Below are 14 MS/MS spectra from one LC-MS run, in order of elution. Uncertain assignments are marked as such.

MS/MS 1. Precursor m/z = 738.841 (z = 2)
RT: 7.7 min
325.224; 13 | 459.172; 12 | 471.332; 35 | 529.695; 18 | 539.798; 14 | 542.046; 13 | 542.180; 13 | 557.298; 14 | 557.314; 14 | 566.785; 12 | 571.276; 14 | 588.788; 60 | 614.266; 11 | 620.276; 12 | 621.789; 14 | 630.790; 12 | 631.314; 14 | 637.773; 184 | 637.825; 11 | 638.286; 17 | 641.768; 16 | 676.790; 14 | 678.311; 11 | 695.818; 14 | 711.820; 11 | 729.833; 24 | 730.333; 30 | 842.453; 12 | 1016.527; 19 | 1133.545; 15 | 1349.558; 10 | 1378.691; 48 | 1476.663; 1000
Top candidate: SEEDSSY(+79.97)KPVKK (prob. 0.85)
Bonds covered: 4 of 11
From protein: Nipped-B-like protein (NIPBL, Q6KC79)
Precursor neutral mass: 1475.667 Da
Order not shown by the fragments: S1-E2, E3-D4, Y7-K8, P9-K12
Fragment ions: 471.332 -> y4, 621.789 -> y10-H2O^2+, 630.790 -> y10^2+, 729.833 -> prec-H2O^2+, 730.333 -> prec-NH3^2+, 842.453 -> y6, 1016.527 -> y8, 1476.663 -> prec

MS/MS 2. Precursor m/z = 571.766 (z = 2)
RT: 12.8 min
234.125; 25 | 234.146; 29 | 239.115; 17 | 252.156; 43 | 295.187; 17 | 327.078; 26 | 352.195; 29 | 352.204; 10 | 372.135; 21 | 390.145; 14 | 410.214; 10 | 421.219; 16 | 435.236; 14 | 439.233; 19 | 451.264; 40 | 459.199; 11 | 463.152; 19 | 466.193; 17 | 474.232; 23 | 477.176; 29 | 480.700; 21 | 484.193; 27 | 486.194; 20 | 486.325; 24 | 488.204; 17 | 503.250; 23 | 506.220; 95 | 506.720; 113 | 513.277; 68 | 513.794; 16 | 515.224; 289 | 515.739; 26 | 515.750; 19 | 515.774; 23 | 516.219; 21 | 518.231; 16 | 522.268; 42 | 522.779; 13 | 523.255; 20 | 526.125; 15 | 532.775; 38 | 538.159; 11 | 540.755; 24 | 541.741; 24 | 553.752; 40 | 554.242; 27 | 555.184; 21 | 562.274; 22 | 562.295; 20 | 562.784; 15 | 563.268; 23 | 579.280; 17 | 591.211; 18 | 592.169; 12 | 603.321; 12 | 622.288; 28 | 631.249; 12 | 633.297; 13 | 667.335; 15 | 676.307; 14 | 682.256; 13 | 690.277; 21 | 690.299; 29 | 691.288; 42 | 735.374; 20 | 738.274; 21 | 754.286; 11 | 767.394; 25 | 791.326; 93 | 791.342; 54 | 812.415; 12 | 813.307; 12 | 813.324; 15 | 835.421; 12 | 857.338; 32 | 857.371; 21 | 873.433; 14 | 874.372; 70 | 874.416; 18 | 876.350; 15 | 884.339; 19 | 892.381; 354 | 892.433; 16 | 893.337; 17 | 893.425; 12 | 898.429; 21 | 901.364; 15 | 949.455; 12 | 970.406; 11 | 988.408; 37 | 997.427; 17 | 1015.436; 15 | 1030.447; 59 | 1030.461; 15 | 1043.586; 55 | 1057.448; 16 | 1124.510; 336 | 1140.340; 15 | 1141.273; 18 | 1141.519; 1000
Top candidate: IHTTVNSY(+79.97)K (prob. 0.99)
Bonds covered: 7 of 8
From protein: Zinc finger protein 724 (ZNF724, A8MTY0)
Precursor neutral mass: 1141.517 Da
Order not shown by the fragments: Y8-K9
Fragment ions: 352.195 -> b3, 390.145 -> y2, 435.236 -> b4-H2O, 477.176 -> y3, 506.220 -> y8-H2O^2+, 506.720 -> y8-NH3^2+, 515.224 -> y8^2+, 522.779 -> prec-H3PO4^2+, 591.211 -> y4, 690.277 -> y5, 735.374 -> b7-H2O, 791.326 -> y6, 874.372 -> y7-H2O, 892.381 -> y7

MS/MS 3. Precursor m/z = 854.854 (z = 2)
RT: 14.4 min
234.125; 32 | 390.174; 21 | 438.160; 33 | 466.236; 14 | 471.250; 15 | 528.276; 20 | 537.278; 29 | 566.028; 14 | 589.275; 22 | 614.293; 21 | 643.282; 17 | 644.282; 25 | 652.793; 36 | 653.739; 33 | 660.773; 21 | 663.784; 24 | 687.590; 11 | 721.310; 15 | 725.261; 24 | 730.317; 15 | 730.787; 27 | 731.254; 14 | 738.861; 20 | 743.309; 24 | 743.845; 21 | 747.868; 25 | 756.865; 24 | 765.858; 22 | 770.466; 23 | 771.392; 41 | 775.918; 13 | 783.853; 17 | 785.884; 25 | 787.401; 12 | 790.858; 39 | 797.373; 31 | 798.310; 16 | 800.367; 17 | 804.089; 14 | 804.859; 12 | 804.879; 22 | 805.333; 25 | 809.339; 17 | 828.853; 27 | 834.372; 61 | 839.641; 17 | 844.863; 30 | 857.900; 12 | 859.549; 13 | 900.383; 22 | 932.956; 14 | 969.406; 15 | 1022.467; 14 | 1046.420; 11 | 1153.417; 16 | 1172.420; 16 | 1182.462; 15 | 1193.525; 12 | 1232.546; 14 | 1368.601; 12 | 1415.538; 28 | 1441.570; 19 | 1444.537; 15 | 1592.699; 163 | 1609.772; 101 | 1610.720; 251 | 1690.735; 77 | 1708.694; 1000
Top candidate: LHQSASSS(+79.97)TSSLS(+79.97)TR (prob. 0.20); LHQSASSS(+79.97)TSS(+79.97)LSTR (prob. 0.10); LHQSASSST(+79.97)SSLS(+79.97)TR (prob. 0.10); LHQSASSS(+79.97)TSSLST(+79.97)R (prob. 0.10)
Too few site-determining ions to place the modification firmly.
Precursor neutral mass: 1707.693 Da
Fragment ions under the best match: 466.236 -> b4, 537.278 -> b5, 643.282 -> y5, 730.317 -> y6, 798.310 -> y14^2+, 900.383 -> y8-H3PO4, 1172.420 -> y10, 1415.538 -> b13-H2O, 1708.694 -> prec

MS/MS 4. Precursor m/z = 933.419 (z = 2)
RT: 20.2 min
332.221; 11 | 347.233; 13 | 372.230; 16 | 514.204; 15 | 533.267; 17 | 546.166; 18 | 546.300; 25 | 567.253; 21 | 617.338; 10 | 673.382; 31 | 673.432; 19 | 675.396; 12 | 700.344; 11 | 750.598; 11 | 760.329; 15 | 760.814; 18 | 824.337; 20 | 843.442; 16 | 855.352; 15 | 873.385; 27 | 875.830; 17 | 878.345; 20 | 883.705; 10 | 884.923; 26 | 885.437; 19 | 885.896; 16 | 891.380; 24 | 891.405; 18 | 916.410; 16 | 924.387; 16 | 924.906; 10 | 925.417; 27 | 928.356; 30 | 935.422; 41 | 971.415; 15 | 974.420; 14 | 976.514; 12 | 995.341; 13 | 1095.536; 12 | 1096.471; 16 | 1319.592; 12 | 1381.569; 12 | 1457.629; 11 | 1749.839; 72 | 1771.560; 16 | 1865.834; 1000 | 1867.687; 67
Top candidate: KTS(+79.97)GLSSSPST(+79.97)PTQVTK (prob. 0.15); KTS(+79.97)GLSSS(+79.97)PSTPTQVTK (prob. 0.10); KT(+79.97)SGLSSSPST(+79.97)PTQVTK (prob. 0.10); KTS(+79.97)GLSSSPS(+79.97)TPTQVTK (prob. 0.10)
Too few site-determining ions to place the modification firmly.
Precursor neutral mass: 1864.823 Da
Fragment ions under the best match: 347.233 -> y3, 567.253 -> b5, 673.382 -> y6, 843.442 -> y8-H3PO4, 924.906 -> prec-NH3^2+, 925.417 -> b9, 1865.834 -> prec

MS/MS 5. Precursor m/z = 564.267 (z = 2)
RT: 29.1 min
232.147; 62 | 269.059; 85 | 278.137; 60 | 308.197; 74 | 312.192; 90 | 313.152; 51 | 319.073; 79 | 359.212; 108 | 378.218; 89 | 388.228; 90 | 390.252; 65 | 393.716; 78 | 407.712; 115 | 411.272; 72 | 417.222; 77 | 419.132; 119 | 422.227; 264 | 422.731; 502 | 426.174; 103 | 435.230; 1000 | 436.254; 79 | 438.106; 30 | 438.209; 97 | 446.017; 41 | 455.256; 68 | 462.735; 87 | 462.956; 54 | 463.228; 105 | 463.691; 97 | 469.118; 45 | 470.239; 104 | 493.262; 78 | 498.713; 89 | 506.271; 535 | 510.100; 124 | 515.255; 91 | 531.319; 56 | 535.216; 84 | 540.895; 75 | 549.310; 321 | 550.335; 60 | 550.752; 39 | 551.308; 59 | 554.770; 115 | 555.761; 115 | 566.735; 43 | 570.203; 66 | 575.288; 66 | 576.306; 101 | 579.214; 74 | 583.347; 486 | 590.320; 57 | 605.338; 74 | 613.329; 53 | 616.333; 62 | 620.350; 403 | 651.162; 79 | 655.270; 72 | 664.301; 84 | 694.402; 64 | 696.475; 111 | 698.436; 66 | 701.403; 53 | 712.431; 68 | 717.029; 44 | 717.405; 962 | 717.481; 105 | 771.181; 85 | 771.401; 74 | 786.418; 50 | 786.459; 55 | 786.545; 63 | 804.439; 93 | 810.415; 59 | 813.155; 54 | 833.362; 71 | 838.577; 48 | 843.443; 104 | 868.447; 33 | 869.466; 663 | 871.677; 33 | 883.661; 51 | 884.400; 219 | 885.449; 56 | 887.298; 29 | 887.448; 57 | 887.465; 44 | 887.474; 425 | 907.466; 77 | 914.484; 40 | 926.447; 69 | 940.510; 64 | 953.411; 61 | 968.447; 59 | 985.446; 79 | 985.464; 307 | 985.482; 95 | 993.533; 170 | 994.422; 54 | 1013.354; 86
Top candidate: AATS(+79.97)PALFNR (prob. 0.98)
Bonds covered: 6 of 9
From protein: Cytoplasmic dynein 1 heavy chain 1 (DYNC1H1, Q14204)
Precursor neutral mass: 1126.519 Da
Order not shown by the fragments: L7-N9
Fragment ions: 313.152 -> b4-H3PO4, 393.716 -> y7-H3PO4^2+, 549.310 -> y4, 555.761 -> prec-NH3^2+, 579.214 -> b6, 620.350 -> y5, 717.405 -> y6, 786.418 -> y7-H3PO4, 884.400 -> y7, 887.474 -> y8-H3PO4, 953.411 -> b9, 985.446 -> y8

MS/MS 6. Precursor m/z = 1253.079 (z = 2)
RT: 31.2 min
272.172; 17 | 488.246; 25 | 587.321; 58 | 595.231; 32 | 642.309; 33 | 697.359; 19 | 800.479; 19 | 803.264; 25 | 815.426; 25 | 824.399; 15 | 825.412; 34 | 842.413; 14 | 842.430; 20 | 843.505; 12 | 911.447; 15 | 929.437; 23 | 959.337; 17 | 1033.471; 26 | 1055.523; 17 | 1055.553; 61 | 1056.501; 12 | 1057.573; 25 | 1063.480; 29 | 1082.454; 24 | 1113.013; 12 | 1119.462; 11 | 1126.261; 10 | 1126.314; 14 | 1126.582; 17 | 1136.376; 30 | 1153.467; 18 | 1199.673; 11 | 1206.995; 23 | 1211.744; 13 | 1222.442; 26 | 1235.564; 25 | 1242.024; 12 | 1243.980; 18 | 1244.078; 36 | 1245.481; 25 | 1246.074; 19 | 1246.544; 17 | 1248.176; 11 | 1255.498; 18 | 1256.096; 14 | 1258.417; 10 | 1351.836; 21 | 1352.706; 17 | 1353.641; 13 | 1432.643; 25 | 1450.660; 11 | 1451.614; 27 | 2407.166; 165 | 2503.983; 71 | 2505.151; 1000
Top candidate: ELQAEATVSGS(+79.97)PEAPGTNVVSEPR (prob. 0.60); ELQAEATVS(+79.97)GSPEAPGTNVVSEPR (prob. 0.25)
Too few site-determining ions to place the modification firmly.
From protein: UBX domain-containing protein 6 (UBXN6, Q9BZV1)
Precursor neutral mass: 2504.143 Da
Fragment ions under the best match: 272.172 -> y2, 488.246 -> y4, 587.321 -> y5, 642.309 -> b6, 824.399 -> b8-H2O, 825.412 -> b8-NH3, 842.430 -> b8, 911.447 -> b9-H2O, 1055.553 -> y10, 1126.582 -> y11, 1153.467 -> b11, 1244.078 -> prec-H2O^2+, 1352.706 -> y13, 2505.151 -> prec

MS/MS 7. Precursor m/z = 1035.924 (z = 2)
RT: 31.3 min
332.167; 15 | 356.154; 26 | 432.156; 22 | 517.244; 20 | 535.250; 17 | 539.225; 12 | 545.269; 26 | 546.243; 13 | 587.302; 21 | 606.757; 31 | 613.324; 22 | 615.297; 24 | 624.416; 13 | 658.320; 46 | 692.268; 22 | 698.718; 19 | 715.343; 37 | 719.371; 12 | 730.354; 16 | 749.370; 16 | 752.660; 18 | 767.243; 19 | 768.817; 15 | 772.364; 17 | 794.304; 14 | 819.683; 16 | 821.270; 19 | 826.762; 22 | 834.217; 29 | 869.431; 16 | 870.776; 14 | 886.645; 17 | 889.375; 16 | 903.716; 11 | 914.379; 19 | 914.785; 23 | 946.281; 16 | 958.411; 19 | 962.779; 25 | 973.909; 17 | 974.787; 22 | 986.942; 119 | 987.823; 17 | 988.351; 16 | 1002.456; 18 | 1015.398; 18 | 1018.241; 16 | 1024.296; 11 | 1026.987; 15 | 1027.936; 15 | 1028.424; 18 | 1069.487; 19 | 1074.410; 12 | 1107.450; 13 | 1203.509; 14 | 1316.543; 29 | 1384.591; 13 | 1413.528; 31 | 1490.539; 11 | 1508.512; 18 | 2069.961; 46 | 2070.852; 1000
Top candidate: GADGMILGGPQSDS(+79.97)DTDAQR (prob. 0.45); GADGMILGGPQSDSDT(+79.97)DAQR (prob. 0.20); GADGMILGGPQS(+79.97)DSDTDAQR (prob. 0.20)
Too few site-determining ions to place the modification firmly.
From protein: ATPase family gene 2 protein homolog A (AFG2A, Q8NB90)
Precursor neutral mass: 2069.833 Da
Fragment ions under the best match: 432.156 -> b5, 658.320 -> b7, 715.343 -> b8, 772.364 -> b9, 889.375 -> y8-H3PO4, 914.379 -> y17^2+, 958.411 -> y19-H3PO4^2+, 986.942 -> prec-H3PO4^2+, 1413.528 -> y13, 2070.852 -> prec

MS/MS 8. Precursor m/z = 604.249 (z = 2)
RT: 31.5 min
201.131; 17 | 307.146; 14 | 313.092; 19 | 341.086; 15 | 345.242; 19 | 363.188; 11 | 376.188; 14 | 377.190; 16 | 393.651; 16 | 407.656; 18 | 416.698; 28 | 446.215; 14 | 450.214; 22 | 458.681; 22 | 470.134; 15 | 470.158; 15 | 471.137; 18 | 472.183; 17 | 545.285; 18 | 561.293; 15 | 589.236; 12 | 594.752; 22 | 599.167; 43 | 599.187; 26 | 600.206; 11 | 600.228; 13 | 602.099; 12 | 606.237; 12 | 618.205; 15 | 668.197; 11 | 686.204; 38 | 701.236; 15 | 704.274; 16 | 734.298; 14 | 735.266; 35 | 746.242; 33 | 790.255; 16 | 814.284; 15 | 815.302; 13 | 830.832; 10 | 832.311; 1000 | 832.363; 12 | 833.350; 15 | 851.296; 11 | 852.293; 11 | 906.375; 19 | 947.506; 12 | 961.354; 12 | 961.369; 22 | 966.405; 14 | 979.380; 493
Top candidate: DLFPY(+79.97)EESK (prob. 0.95)
Bonds covered: 4 of 8
From protein: Hepatoma-derived growth factor (HDGF, P51858)
Precursor neutral mass: 1206.483 Da
Order not shown by the fragments: D1-L2, Y5-E6, E7-K9
Fragment ions: 363.188 -> y3, 376.188 -> b3, 407.656 -> y6-H2O^2+, 470.134 -> internal PY(+79.97)E, 735.266 -> y5, 815.302 -> y6-NH3, 832.311 -> y6, 961.369 -> y7-H2O, 979.380 -> y7

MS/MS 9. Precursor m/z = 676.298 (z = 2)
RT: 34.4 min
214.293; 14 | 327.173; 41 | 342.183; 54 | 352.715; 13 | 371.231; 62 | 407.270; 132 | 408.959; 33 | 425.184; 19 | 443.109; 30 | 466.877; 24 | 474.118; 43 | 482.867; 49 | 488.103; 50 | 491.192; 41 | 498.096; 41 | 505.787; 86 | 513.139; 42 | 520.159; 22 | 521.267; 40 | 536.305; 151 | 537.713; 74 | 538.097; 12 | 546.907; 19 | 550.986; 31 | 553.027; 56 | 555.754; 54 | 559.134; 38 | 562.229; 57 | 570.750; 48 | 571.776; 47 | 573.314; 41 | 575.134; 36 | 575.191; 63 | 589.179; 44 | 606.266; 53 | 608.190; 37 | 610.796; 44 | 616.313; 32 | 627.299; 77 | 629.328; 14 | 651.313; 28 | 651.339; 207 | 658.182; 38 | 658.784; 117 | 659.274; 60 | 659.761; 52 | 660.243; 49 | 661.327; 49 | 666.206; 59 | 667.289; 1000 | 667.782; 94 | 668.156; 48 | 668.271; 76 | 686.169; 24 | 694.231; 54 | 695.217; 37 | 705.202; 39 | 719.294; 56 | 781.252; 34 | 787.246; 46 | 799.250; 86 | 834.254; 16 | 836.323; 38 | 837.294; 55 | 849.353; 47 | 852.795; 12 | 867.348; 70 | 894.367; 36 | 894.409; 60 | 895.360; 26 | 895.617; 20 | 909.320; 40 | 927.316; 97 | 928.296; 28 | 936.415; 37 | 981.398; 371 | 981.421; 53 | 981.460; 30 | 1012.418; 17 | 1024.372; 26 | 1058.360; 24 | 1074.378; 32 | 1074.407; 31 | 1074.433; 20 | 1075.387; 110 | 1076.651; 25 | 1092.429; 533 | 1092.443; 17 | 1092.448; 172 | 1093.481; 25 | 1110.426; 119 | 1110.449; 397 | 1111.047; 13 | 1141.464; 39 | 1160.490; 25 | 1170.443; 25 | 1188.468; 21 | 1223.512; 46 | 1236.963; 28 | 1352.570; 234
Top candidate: QLESY(+79.97)DEFIK (prob. 0.99)
Bonds covered: 7 of 9
From protein: Centrosome-associated protein 350 (CEP350, Q5VT06)
Precursor neutral mass: 1350.581 Da
Order not shown by the fragments: F8-K10
Fragment ions: 407.270 -> y3, 491.192 -> y7^2+, 536.305 -> y4, 627.299 -> prec-H3PO4^2+, 651.339 -> y5, 667.289 -> prec-H2O^2+, 667.782 -> prec-NH3^2+, 799.250 -> b6-NH3, 894.367 -> y6, 927.316 -> b7-H2O, 928.296 -> b7-NH3, 981.398 -> y7, 1074.378 -> b8-H2O, 1092.429 -> y8-H2O, 1110.449 -> y8, 1188.468 -> b9-NH3, 1223.512 -> y9

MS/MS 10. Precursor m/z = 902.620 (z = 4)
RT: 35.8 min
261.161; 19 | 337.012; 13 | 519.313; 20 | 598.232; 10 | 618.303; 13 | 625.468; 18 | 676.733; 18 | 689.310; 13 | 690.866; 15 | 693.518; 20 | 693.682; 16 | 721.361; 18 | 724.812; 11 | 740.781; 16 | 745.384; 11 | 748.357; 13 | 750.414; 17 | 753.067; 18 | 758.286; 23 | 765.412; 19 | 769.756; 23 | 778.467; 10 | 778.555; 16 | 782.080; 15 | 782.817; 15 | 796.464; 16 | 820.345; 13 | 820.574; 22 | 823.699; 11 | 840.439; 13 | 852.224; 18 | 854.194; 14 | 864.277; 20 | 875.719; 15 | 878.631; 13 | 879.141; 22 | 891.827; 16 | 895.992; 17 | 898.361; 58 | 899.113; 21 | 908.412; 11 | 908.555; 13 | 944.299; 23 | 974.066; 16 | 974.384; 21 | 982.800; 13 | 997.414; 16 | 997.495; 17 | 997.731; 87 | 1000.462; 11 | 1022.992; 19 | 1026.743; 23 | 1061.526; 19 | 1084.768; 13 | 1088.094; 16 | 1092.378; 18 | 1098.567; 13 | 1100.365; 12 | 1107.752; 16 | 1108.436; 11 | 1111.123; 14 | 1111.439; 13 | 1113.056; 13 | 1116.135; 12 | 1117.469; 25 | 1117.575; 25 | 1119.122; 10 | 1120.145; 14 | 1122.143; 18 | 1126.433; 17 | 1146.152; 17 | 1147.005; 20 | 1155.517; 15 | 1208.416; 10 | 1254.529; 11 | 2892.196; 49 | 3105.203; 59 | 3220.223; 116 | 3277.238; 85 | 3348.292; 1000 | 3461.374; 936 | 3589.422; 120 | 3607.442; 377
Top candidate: TRDDGDEEGLLTHSEEELEHSQDT(+79.97)DADDGALQ (prob. 0.60); TRDDGDEEGLLTHSEEELEHS(+79.97)QDTDADDGALQ (prob. 0.20)
Too few site-determining ions to place the modification firmly.
Precursor neutral mass: 3606.451 Da
Fragment ions under the best match: 689.310 -> y7, 898.361 -> prec-NH3^4+, 997.414 -> b26^3+, 1100.365 -> y10, 1147.005 -> b20^2+, 1254.529 -> b22^2+, 2892.196 -> b26-H3PO4, 3105.203 -> b27, 3220.223 -> b28, 3277.238 -> b29, 3348.292 -> b30, 3461.374 -> b31, 3607.442 -> prec

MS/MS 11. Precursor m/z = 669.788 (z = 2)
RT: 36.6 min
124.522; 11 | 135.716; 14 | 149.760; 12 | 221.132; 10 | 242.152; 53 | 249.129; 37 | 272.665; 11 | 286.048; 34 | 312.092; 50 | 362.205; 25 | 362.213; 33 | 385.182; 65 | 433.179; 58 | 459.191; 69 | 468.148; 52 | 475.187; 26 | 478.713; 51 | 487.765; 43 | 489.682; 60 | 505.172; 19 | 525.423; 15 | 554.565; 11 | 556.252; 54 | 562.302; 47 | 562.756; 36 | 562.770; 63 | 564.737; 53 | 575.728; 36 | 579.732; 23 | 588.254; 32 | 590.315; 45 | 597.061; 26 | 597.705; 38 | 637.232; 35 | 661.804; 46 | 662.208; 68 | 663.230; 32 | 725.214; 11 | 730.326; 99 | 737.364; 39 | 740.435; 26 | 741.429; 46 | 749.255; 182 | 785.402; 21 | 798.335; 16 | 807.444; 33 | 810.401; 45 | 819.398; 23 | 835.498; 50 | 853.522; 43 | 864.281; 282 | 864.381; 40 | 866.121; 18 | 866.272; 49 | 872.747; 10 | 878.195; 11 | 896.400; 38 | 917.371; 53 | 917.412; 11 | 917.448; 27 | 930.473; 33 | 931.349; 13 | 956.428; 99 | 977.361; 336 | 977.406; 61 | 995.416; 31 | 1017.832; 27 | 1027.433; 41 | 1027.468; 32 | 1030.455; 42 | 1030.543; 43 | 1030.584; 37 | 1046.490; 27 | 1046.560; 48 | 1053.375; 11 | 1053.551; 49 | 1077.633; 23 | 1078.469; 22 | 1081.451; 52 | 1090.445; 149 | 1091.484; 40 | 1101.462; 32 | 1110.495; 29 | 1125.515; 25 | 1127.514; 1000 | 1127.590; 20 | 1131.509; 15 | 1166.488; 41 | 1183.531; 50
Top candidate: TFLLDSDY(+79.97)ER (prob. 0.99)
Bonds covered: 5 of 9
Precursor neutral mass: 1337.561 Da
Order not shown by the fragments: T1-F2, D7-R10
Fragment ions: 221.132 -> a2, 362.205 -> b3, 590.315 -> b5, 662.208 -> y4, 749.255 -> y5, 864.281 -> y6, 977.361 -> y7, 1090.445 -> y8

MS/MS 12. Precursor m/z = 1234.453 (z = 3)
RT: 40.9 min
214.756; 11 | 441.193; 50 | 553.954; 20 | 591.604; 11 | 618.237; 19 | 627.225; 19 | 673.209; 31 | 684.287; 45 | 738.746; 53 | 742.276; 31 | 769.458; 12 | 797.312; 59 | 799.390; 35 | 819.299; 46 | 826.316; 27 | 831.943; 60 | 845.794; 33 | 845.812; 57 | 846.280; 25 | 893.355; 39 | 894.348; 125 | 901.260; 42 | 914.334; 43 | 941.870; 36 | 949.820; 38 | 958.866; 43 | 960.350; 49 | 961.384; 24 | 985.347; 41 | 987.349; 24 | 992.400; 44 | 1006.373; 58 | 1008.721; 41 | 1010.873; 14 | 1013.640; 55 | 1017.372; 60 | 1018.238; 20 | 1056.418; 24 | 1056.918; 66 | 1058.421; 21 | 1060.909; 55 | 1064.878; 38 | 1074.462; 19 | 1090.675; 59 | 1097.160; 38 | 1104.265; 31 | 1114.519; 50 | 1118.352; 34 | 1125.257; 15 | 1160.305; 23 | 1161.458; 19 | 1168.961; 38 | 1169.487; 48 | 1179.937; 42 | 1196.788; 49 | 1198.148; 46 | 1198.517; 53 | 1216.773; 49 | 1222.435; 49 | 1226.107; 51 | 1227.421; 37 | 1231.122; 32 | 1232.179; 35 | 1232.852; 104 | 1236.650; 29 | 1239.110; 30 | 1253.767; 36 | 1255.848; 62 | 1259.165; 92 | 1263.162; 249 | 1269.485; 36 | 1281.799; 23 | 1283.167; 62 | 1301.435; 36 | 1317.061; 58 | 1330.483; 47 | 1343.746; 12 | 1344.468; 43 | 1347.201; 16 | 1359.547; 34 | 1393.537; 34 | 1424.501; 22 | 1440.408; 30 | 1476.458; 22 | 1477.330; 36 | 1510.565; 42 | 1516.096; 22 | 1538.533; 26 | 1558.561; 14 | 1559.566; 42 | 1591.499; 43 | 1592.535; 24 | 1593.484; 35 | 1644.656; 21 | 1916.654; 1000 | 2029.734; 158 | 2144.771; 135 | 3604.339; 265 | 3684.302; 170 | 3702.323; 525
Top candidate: FSEMMNNMGGDEDVDLPEVDGADDDSQDS(+79.97)DDEK (prob. 0.85); FSEMMNNMGGDEDVDLPEVDGADDDS(+79.97)QDSDDEK (prob. 0.05)
Too few site-determining ions to place the modification firmly.
Bonds covered: 13 of 32
From protein: Prostaglandin E synthase 3 (PTGES3, Q15185)
Precursor neutral mass: 3700.337 Da
Order not shown by the fragments: F1-M5, G10-E12, D13-V14, P17-E18, G21-D24, D25-D28, S29-K33
Fragment ions under the best match: 673.209 -> y5, 738.746 -> y13^2+, 845.794 -> y15^2+, 949.820 -> y17-H2O^2+, 985.347 -> b8, 1006.373 -> y18-H2O^2+, 1118.352 -> y9, 1179.937 -> y21^2+, 1330.483 -> y24^2+, 1424.501 -> y26^2+, 1476.458 -> y13, 1538.533 -> y28^2+, 1591.499 -> y14, 1916.654 -> y17, 2029.734 -> y18, 2144.771 -> y19

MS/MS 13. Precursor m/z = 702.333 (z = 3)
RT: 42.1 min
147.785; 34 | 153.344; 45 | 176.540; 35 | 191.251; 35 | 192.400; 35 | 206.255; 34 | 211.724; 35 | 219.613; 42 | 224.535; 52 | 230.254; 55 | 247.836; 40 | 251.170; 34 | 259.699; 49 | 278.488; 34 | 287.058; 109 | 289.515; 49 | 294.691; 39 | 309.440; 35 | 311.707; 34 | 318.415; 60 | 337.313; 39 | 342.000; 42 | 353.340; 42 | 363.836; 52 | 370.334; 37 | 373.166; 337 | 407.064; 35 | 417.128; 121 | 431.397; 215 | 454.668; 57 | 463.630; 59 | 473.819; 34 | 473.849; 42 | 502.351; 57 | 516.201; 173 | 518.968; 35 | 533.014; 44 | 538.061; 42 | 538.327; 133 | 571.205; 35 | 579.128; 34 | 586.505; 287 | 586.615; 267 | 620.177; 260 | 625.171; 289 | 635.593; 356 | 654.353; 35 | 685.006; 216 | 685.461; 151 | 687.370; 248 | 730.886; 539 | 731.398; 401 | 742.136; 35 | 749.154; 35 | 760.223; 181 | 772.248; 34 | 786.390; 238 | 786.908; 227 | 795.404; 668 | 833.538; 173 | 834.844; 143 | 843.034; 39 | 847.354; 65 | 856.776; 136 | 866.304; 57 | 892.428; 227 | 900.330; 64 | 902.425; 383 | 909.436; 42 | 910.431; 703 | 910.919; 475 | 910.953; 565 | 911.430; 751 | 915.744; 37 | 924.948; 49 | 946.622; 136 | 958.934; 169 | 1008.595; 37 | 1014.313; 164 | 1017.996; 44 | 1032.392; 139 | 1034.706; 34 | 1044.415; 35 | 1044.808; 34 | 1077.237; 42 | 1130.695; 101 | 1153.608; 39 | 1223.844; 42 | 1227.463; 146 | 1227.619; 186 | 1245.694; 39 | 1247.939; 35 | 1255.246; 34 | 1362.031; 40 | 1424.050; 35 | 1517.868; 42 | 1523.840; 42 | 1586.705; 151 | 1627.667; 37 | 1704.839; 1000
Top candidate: DGIDDESY(+79.97)GQIFKPIISK (prob. 0.90)
Bonds covered: 7 of 17
From protein: Histone deacetylase 2 (HDAC2, Q92769)
Precursor neutral mass: 2103.977 Da
Order not shown by the fragments: D1-I3, G9-F12, K13-K18
Fragment ions: 516.201 -> b5, 685.461 -> y6, 687.370 -> y11^2+, 730.886 -> y12^2+, 786.390 -> y13-H2O^2+, 795.404 -> y13^2+, 910.431 -> y15^2+, 1014.313 -> b9-H2O, 1130.695 -> y10, 1627.667 -> b14-H2O, 1704.839 -> y14

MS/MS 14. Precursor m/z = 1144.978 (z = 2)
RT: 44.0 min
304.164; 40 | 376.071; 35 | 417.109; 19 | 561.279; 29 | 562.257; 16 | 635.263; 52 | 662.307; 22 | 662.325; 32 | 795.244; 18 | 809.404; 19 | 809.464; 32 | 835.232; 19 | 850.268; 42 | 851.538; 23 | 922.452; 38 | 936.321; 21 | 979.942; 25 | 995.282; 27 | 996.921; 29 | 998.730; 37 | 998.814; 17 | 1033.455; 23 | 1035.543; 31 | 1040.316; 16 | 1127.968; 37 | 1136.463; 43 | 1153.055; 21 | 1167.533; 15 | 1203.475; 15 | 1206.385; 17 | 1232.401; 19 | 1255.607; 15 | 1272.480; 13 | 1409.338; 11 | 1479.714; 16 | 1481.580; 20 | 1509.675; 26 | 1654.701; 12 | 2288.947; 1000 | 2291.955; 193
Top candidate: YDQDLC(+57.02)Y(+79.97)TDILFTEQER (prob. 0.75); YDQDLC(+57.02)YT(+79.97)DILFTEQER (prob. 0.15)
Too few site-determining ions to place the modification firmly.
From protein: 116 kDa U5 small nuclear ribonucleoprotein component (EFTUD2, Q15029)
Precursor neutral mass: 2287.941 Da
Fragment ions under the best match: 304.164 -> y2, 635.263 -> b5, 662.307 -> y5, 922.452 -> y7, 996.921 -> y15-H2O^2+, 1035.543 -> y8, 1136.463 -> prec-NH3^2+, 1654.701 -> y12

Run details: Biological source: Homo sapiens. Conditions of this sample: strain: HEK293T; material: cell lysate; extract: TiO2 phosphopeptide enrichment. The digesting enzyme was trypsin.